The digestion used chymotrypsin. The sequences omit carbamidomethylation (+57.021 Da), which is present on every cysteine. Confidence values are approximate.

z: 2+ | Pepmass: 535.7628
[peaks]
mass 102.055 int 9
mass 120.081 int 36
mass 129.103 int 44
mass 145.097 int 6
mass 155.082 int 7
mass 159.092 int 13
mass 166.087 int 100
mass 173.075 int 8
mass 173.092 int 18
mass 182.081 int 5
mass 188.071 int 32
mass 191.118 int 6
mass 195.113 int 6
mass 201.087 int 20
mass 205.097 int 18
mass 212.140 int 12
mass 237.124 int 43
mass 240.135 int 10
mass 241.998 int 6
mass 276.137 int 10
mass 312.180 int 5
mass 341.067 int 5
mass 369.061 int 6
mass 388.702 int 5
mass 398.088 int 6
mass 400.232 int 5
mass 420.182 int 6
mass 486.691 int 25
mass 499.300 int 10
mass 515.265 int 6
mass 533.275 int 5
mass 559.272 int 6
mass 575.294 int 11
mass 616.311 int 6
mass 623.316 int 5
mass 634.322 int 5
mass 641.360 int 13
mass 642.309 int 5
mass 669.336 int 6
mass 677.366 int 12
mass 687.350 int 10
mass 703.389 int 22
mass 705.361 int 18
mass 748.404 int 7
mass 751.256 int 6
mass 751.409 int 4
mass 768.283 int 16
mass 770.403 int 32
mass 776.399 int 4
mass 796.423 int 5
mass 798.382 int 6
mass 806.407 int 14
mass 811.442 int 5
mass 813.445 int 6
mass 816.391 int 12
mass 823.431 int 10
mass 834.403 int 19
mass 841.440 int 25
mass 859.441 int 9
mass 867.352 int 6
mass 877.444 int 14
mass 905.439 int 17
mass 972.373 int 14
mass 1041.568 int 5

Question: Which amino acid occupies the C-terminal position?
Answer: F, phenylalanine.

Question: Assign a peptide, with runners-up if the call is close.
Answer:
1. KM(+15.99)KETAEAF, 0.99

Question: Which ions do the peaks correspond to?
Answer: 102.055 -> immonium E, 120.081 -> immonium F, 166.087 -> y1, 212.140 -> b2-64, 237.124 -> y2, 276.137 -> b2, 515.265 -> b4-18, 533.275 -> b4, 616.311 -> b5-18, 634.322 -> b5, 641.360 -> b6-64, 677.366 -> a6, 687.350 -> b6-18, 705.361 -> b6, 770.403 -> b7-64, 806.407 -> a7, 816.391 -> b7-18, 834.403 -> b7, 841.440 -> b8-64, 877.444 -> a8, 905.439 -> b8

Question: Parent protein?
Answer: Heat shock protein hsp-1 (hsp-1, P09446), residues 127 to 135.

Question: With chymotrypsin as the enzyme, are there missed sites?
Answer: The peptide contains none.